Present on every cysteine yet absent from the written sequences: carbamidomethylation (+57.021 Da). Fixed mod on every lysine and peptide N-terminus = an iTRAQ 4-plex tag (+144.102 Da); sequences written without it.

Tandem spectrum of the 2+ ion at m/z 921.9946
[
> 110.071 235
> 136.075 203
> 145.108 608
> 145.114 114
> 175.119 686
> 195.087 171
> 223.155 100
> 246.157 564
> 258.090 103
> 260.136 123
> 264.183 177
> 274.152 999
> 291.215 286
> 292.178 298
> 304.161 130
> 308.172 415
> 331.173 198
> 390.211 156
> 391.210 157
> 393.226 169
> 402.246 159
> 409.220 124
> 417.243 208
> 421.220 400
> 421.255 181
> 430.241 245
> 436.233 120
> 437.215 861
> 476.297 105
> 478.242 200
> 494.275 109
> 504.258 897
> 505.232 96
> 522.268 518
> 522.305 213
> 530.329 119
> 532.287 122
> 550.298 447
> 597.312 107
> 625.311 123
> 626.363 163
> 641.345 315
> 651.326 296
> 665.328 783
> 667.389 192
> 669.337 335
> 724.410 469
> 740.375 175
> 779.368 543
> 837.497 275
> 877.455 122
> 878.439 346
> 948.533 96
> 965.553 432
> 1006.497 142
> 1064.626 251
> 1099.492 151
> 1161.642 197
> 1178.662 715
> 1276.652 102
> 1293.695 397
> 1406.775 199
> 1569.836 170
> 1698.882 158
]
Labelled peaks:
mz,ion
175.119,y1
304.161,y2
417.243,y3
530.329,y4
667.389,y5
724.410,y6
837.497,y7
965.553,y8
1064.626,y9
1178.662,y10
1293.695,y11
1406.775,y12
1569.836,y13
274.152,b1
437.215,b2
550.298,b3
665.328,b4
779.368,b5
878.439,b6
1006.497,b7
948.533,y8-17
1161.642,y10-17
1276.652,y11-17
532.287,b3-18
246.157,a1
409.220,a2
522.305,a3
195.087,int. GH
308.172,int. LGH
421.255,int. LGHI
436.233,int. QLGH
110.071,imm(H)
136.075,imm(Y)
145.108,whole tag
First choice: EYLDNVQLGHILER
Posterior probability: 99%
Modifications: only the fixed ones
Calculated mass: 1841.9757 Da
Precursor mass error: -0.6 ppm
Backbone bonds with an ion: 13 of 13
Protein match: ATP-binding cassette sub-family D member 3 (Abcd3, P55096)
Taxon: Mus musculus
Neutral mass: 1841.975 Da
Order not shown by the fragments: none

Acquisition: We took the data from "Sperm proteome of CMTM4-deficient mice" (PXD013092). Derived from Mus musculus. Sample conditions: material: sperm; itraq mix: Cmtm4 knockout and wild type. The peptides come from proteins digested with trypsin. Acquired on Q Exactive.